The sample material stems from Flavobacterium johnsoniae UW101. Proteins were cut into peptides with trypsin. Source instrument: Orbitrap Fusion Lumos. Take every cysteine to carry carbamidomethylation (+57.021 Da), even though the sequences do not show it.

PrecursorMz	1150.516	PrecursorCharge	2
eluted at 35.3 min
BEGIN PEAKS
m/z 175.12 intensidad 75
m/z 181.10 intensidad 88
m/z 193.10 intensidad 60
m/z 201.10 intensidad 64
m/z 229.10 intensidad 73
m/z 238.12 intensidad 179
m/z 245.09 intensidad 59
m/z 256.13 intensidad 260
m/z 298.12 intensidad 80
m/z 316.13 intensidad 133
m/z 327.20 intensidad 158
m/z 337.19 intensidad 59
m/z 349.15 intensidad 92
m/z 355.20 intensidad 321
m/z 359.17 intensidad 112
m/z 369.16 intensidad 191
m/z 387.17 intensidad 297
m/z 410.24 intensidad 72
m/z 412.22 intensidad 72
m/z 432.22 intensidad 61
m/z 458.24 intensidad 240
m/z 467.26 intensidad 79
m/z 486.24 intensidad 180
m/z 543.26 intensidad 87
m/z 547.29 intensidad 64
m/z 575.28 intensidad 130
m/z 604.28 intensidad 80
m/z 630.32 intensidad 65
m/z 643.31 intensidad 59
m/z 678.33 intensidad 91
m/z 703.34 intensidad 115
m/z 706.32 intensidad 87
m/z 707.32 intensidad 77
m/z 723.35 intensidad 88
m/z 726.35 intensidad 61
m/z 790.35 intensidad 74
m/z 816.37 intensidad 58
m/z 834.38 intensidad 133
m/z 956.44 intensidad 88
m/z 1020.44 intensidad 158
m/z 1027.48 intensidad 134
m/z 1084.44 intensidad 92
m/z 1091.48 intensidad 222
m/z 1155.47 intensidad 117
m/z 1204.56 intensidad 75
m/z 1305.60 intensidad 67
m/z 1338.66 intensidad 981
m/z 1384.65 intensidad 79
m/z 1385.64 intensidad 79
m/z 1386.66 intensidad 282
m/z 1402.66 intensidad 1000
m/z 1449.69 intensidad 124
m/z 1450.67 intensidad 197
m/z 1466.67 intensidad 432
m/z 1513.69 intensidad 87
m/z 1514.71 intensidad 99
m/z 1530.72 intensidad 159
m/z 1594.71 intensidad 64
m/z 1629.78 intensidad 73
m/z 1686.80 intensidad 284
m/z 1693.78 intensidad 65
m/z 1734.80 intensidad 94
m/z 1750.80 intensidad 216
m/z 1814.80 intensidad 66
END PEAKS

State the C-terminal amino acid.
R, arginine.

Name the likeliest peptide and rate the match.
MPSAVGYQPTLATEM[+15.9949]GAM[+15.9949]QER (confident)

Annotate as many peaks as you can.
{"y1": 175.12, "a2": 201.10, "b2": 229.10, "internal PSA-H2O": 238.12, "internal PSA": 256.13, "b3-H2O": 298.12, "b3": 316.13, "internal GYQ": 349.15, "internal PSAV": 355.20, "a4": 359.17, "b4-H2O": 369.16, "b4": 387.17, "internal PSAVG": 412.22, "y3": 432.22, "a5": 458.24, "b5": 486.24, "b6": 543.26, "internal PSAVGY": 575.28, "y6-CH4SO": 643.31, "a7": 678.33, "b7": 706.32, "y6": 707.32, "y7-CH4SO": 790.35, "b8-H2O": 816.37, "b8": 834.38, "y9-CH4SO": 1020.44, "y9": 1084.44, "y10-CH4SO": 1091.48, "y10": 1155.47, "y11-CH4SO": 1204.56, "y12-CH4SO": 1305.60, "y13-CH4SO": 1402.66, "y13": 1466.67, "y14-CH4SO": 1530.72, "y14": 1594.71, "y15-CH4SO": 1693.78, "y16-CH4SO": 1750.80, "y16": 1814.80}

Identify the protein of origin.
ATP synthase subunit beta (atpD, A5FLS1), residues 301 to 321.

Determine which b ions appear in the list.
b2, b3, b4, b5, b6, b7 and b8.